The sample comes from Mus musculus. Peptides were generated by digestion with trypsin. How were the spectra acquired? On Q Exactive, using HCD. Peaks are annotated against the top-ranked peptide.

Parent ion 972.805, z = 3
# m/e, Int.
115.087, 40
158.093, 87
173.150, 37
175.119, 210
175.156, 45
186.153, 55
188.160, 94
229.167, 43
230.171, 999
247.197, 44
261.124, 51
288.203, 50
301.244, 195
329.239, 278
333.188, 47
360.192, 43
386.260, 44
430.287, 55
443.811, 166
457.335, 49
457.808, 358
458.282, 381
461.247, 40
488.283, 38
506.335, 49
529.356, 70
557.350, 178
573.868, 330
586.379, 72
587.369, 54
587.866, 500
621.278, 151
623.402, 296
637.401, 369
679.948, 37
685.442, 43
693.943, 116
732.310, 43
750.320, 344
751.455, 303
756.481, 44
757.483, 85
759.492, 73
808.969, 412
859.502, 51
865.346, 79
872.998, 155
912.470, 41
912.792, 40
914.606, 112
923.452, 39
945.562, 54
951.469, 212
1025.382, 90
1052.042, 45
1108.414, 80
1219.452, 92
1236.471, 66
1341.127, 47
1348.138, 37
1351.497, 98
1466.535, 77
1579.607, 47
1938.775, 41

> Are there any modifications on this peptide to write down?
Reportable modification: yes; a TMT 6/10/11-plex tag on the N-terminus, a TMT 6/10/11-plex tag on K4, oxidation on M12, carbamidomethylation on C13 and carbamidomethylation on C16.

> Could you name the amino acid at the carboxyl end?
That is arginine (R).

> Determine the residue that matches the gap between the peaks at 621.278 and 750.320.
Here the gap is 129.042, a match for glutamate (E) with its residue mass of 129.043.

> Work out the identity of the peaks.
230.171 [whole tag], 587.866 [b6++], 808.969 [b10++], 458.282 [b2], 637.401 [b7++], 457.808 [b4++], 750.320 [y6], 751.455 [b9++], 329.239 [b1], 951.469 [parent-CH4SO+++], 175.119 [y1], 301.244 [a1], 557.350 [b3], 872.998 [b11++], 621.278 [y5], 693.943 [b8++], 914.606 [b4], 1351.497 [y11-CH4SO], 1025.382 [y8], 158.093 [y1-NH3], 1108.414 [y9-CH4SO], 865.346 [y7], 1466.535 [y12-CH4SO], 586.379 [internal EVK[+229.1629]], 529.356 [a3], 1236.471 [y10-CH4SO], 430.287 [a2], 261.124 [internal PY], 457.335 [internal VK[+229.1629]], 506.335 [b5++], 1579.607 [y13-CH4SO], 333.188 [y3], 732.310 [y6-H2O], 360.192 [internal PYV], 461.247 [y4]

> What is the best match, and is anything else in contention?
[+229.1629]-VEVK[+229.1629]PYVLDDQM[+15.9949]C[+57.0215]DEC[+57.0215]QGTR, 99%

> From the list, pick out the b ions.
b1, b2, b3, b4, b5, b6, b7, b8, b9, b10 and b11.

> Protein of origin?
Cytoplasmic polyadenylation element-binding protein 3 (Cpeb3, Q7TN99), residues 642 to 661.

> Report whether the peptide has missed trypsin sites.
None.

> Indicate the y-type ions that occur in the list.
y1, y3, y4, y5, y6, y7 and y8.